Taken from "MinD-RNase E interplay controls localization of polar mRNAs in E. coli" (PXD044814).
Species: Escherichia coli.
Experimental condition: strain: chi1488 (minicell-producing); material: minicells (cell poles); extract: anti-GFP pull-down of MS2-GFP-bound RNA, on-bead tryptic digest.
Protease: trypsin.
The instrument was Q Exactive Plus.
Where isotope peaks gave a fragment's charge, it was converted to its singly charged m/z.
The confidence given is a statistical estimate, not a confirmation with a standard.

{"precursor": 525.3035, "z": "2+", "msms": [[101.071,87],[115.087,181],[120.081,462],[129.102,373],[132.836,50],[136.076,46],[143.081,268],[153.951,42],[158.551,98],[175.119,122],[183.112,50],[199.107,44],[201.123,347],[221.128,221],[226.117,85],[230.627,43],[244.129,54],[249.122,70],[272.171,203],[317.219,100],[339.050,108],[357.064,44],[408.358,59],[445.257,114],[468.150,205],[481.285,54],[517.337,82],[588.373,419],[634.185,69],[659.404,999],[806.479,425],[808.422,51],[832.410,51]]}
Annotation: 115.087 -> a2+, 120.081 -> imm. F, 129.102 -> y1-H2O+, 143.081 -> b2+, 183.112 -> int(SL-H2O), 201.123 -> int(SL), 221.128 -> int(TF-CO), 226.117 -> b3-H2O+, 244.129 -> b3+, 249.122 -> int(TF), 317.219 -> y3+, 445.257 -> y9-H2O++, 517.337 -> y5+, 588.373 -> y6+, 659.404 -> y7+, 806.479 -> y8+
Possible identities:
1. AATFAASLGLK	99%
Calculated mass: 1048.5917 Da
Error: +0.7 ppm
Share of listed intensity explained: 76%
Cleavages seen: 6 of 10
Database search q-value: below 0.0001
Protein's organism: Escherichia coli
Stretches of unproven order: S7-L8, G9-K11